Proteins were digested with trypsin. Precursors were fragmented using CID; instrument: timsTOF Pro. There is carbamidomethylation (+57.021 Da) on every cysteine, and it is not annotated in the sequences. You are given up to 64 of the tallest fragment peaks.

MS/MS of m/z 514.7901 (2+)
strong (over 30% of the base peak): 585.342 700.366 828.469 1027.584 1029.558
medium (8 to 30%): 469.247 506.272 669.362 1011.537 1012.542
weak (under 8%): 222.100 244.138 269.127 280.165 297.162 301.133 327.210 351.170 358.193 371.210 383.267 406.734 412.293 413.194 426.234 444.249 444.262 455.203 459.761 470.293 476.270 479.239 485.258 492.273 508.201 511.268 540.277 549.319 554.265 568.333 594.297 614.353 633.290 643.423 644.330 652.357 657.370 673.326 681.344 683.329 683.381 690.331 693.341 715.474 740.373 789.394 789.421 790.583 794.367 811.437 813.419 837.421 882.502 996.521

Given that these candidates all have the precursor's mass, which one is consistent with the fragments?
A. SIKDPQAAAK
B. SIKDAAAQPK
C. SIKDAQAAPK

SIKDPQAAAK, candidate A. Matches (b and y ions) = 6 for A, 4 for B and 4 for C.

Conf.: very high
Ion assignments: 426.23 b4-H2O; 444.25 b4; 469.25 int(KDPQ); 585.34 y6; 669.36 b6; 700.37 y7; 811.44 b8; 828.47 y8